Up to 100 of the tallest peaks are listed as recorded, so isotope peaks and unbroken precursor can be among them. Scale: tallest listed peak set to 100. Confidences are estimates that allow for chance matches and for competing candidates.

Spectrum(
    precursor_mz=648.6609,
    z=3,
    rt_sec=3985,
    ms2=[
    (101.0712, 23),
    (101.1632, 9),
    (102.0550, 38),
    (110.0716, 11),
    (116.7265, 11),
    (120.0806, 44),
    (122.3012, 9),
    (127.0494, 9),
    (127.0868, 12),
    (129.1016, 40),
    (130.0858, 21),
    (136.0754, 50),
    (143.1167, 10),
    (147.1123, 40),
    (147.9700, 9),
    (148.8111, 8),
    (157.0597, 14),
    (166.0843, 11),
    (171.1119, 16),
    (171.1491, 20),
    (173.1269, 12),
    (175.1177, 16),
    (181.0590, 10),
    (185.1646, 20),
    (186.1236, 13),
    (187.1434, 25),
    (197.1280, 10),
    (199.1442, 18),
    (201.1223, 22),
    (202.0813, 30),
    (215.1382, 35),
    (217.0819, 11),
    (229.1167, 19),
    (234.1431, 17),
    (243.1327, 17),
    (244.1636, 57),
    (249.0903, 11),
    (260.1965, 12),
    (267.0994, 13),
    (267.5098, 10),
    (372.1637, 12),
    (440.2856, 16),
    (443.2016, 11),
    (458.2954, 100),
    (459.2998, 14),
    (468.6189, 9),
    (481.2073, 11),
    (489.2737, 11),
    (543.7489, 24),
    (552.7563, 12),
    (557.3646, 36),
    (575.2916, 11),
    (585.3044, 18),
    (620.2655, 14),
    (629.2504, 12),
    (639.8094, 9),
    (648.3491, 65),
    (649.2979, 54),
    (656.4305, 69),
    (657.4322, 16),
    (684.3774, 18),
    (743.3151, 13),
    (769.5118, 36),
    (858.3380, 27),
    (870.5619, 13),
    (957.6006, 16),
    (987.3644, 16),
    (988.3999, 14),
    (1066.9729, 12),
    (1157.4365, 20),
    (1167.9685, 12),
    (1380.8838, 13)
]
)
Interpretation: YAHAGENDESTIVVPTLK
Match confidence: 99%
Not ruled out: n/a
Formula: C85H134N22O30; Calculated monoisotopic mass: 1942.9636 Da; Explained intensity: 41%; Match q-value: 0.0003; From protein: CDK5RAP3-like protein (AXG93_1520s1330, A0A176VGC1); Protein positions: 220-237; Neutral mass: 1942.961 Da; Order not fixed by the main ion series: Y1-H3, G5-N7, P15-T16
What each peak is: 147.1123 = y1; 260.1965 = y2; 458.2954 = y4; 557.3646 = y5; 656.4305 = y6; 769.5118 = y7; 870.5619 = y8; 957.6006 = y9; 372.1637 = b3; 443.2016 = b4; 743.3151 = b7; 858.3380 = b8; 987.3644 = b9; 129.1016 = y1-H2O; 130.0858 = y1-NH3; 440.2856 = y4-H2O; 1157.4365 = b11-H2O; 102.0550 = imm E; 110.0716 = imm H; 136.0754 = imm Y; 459.2998 = y4 isotope; 657.4322 = y6 isotope

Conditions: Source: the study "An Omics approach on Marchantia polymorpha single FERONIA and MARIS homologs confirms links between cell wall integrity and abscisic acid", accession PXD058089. Species: Marchantia polymorpha. Sample conditions: run type: fraction series; material: thallus with rhizoids; pooled conditions: Tak-1, Tak-2, Mpfer-1, Mpmri-1; extract: strong cation exchange fractionation; fraction: SCX fraction 6. Protease for the digest: trypsin. Spectra were recorded on Q Exactive Plus using HCD fragmentation.